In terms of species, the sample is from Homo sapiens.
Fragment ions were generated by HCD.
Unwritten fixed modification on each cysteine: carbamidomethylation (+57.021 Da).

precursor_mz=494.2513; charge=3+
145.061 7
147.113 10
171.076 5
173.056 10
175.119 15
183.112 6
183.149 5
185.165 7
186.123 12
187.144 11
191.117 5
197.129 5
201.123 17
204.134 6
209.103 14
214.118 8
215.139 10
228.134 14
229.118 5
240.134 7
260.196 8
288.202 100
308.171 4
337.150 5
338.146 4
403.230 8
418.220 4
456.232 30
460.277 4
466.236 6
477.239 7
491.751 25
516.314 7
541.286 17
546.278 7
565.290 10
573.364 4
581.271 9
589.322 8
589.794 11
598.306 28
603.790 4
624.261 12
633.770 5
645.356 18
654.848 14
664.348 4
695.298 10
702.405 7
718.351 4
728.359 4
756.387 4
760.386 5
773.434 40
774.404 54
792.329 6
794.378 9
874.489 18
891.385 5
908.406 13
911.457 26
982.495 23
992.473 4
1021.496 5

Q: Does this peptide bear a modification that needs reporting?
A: No, there is none to report.

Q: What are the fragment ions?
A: 175.12: y1 +R, 288.20: y2 +L, 403.23: y3 +D, 516.31: y4 +I, 645.36: y5 +E, 774.40: y6 +E, 911.46: y7 +H, 456.23: y7++, 982.50: y8 +A, 491.75: y8++, 541.29: y9++ +V, 598.31: y10++ +N, 654.85: y11++ +L, 173.06: b2 +GD, 756.39: y6-H2O, 589.79: y10-NH3++, 145.06: a2, 186.12: int NV-CO, 201.12: int DL-CO, 209.10: int AH, 214.12: int NV, 228.13: int LN, 229.12: int DL, 308.17: int VAH, 338.15: int AHE

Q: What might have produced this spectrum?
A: GDLNVAHEEIDLR
Confidence in the match: confident, 99%